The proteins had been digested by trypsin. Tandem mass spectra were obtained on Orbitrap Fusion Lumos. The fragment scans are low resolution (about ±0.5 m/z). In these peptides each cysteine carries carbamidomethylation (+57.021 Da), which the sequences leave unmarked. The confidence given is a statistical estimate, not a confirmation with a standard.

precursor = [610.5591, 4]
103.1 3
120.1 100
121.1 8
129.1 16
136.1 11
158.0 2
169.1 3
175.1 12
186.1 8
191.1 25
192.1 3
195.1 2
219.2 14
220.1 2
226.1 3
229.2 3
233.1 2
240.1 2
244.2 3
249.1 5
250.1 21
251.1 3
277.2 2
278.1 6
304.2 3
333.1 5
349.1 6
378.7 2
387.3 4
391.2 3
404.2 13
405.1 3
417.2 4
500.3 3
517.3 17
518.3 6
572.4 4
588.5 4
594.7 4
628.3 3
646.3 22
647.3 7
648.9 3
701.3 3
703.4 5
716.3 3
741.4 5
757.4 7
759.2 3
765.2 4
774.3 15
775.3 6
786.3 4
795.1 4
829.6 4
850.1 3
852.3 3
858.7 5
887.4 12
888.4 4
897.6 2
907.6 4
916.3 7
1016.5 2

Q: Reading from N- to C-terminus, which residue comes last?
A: It is arginine (R).

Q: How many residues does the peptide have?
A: It contains 21 residues.

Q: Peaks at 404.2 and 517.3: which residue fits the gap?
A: The difference is 113.1, which corresponds to leucine or isoleucine (L/I), residue mass 113.1.

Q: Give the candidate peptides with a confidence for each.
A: {"AFNALKELVQECNASVQSM(ox)KR": "high, 99%"}

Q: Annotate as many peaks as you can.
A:
ion	m/z
Imm-F	120.1
y(1)	175.1
a(2)	191.1
b(2)	219.2
b(4)	404.2
b(4) iso1	405.1
b(5)-NH3	500.3
b(5)	517.3
b(5) iso1	518.3
b(6)-NH3	628.3
b(7)-NH3	757.4
b(7)	774.3
b(7) iso1	775.3
b(14)++	795.1
b(8)	887.4
b(8) iso1	888.4

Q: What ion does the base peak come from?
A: That peak, m/z 120.1, is Imm-F: the immonium ion of phenylalanine.

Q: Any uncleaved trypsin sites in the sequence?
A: The peptide has 2, after K6 and K20.

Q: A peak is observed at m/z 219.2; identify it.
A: m/z 219.2 corresponds to b(2), i.e. the first 2 residues (AF), charge 1+.